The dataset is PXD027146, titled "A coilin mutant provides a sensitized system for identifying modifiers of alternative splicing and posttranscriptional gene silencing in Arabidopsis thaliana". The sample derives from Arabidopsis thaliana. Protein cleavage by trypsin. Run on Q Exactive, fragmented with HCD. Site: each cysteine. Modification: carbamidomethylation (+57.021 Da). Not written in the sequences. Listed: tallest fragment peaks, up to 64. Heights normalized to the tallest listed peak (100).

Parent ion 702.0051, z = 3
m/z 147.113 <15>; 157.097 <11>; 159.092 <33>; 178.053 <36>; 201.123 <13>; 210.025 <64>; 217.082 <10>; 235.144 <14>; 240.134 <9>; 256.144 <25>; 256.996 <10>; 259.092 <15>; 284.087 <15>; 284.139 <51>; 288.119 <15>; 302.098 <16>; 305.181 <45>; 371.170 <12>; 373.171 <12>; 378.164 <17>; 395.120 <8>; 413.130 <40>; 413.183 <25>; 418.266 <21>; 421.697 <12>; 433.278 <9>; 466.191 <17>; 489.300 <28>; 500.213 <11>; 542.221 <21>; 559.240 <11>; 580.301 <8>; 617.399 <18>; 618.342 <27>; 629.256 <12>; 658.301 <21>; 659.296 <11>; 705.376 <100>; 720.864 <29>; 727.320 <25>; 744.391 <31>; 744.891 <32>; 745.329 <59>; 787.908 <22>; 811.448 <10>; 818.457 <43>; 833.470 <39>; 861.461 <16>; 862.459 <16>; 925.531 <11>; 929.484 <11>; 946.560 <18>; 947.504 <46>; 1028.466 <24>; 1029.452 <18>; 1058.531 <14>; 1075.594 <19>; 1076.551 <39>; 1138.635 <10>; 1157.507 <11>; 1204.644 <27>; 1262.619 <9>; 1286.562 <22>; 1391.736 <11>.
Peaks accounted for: y1 +K 147.113 | y4 +SAK 433.278 | y6 +AL 617.399 | y8 +SE 833.470 | y9 +L 946.560 | y10 +E 1075.594 | y11 +E 1204.644 | y13(2+) +PW 744.391 | y14(2+) +S 787.908 | b3 +EN[Deamidated]G 302.098 | b3-H2O 284.087 | b4-H2O 413.130 | a2 217.082 | int. SEA 288.119 | int. SPW 371.170 | int. GEVS 373.171 | int. PWE 413.183 | int. SPWE 500.213 | int. PWEE 542.221 | imm. W 159.092 | y13(2+) 13C 744.891
Candidate peptides:
1) EN[Deamidated]GEVSPWEELSEALSAKK	fairly high
Elemental formula: C91H142N22O35
Theoretical neutral mass: 2103.0008 Da
Precursor mass error: -3.5 ppm
Intensity explained: 30%
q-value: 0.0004
Protein match: Coilin (COIL, Q8RWK8)
Residues: 546-564
Measured neutral mass: 2102.993 Da